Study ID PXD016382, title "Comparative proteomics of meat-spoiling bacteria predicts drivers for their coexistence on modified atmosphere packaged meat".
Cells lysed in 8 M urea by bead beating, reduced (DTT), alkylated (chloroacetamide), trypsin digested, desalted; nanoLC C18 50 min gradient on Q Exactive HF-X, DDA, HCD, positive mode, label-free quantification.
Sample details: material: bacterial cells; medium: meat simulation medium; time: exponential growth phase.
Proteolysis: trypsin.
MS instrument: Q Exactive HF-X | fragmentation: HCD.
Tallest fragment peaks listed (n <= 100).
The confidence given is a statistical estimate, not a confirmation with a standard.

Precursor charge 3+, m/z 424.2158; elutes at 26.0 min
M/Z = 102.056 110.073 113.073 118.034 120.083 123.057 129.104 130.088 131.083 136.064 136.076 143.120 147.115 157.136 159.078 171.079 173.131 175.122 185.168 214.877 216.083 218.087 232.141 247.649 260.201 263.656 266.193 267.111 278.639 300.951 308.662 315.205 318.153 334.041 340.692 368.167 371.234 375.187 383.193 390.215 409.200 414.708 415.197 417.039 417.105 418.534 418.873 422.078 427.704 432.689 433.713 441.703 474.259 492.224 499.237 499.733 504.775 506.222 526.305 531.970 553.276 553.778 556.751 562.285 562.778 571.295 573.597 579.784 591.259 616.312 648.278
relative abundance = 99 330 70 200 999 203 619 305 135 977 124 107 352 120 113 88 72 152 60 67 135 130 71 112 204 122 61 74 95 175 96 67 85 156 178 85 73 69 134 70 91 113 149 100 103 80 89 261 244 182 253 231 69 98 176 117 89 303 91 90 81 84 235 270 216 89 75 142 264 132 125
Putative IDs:
1. FN[Deamidated]RGDGPHEIK | 98%
Modified residues: deamidation on N2
Chemical formula: C55H83N17O18
Theoretical neutral mass: 1269.6102 Da
Mass error: +12.1 ppm
Share of listed intensity explained: 40%
Bond coverage: 8 of 10
Measured neutral mass: 1269.626 Da
Stretches of unproven order: R3-D5
Ions assigned:
- 147.115: y1
- 260.201: y2
- 526.305: y4
- 263.656: y4 2+
- 340.692: y6 2+
- 504.775: y9 2+
- 562.285: y10 2+
- 591.259: b5
- 648.278: b6
- 441.703: b8 2+
- 506.222: b9 2+
- 129.104: y1-H2O
- 130.088: y1-NH3
- 371.234: y3-H2O
- 553.276: y10-H2O 2+
- 553.778: y10-NH3 2+
- 102.056: imm(E)
- 110.073: imm(H)
- 120.083: imm(F)